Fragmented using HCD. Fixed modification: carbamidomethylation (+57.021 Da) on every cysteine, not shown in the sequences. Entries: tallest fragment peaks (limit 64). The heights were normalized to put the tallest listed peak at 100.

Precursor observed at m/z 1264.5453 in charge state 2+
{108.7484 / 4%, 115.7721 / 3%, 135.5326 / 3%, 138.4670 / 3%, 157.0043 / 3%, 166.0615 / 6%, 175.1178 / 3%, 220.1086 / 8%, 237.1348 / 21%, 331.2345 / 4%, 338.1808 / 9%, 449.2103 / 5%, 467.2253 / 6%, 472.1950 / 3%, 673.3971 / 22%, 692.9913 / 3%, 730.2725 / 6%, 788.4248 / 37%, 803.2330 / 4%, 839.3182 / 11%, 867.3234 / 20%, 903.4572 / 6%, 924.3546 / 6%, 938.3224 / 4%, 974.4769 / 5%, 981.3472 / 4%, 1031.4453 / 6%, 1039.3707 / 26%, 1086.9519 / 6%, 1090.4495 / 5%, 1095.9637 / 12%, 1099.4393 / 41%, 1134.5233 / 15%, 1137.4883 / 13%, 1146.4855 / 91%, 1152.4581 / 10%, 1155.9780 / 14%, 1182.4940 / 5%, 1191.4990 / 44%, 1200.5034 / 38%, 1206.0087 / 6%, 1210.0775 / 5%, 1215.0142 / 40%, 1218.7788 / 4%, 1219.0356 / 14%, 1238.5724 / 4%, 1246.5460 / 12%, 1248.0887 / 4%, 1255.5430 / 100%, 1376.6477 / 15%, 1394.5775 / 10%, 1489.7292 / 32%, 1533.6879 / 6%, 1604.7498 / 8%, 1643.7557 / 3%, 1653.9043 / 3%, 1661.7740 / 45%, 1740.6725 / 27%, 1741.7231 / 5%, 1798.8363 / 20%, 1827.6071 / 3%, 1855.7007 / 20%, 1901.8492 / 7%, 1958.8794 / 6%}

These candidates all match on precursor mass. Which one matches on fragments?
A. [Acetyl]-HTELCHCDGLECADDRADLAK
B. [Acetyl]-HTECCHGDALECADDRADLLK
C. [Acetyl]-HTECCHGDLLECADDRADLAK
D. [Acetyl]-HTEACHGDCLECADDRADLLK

(C)
The b and y ion matches total 12 for A, 6 for B, 17 for C and 1 for D.

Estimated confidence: 90%
Matched peaks:
331.2345: y_3
673.3971: y_6
788.4248: y_7
903.4572: y_8
974.4769: y_9
1099.4393: b_18^2+
1134.5233: y_10
1155.9780: b_19^2+
1182.4940: b_20-H2O^2+
1191.4990: b_20^2+
1246.5460: y_11-NH3
1255.5430: parent-H2O^2+
1376.6477: y_12
1489.7292: y_13
1604.7498: y_14
1643.7557: y_15-H2O
1661.7740: y_15
1740.6725: b_14
1798.8363: y_16
1855.7007: b_15
1958.8794: y_17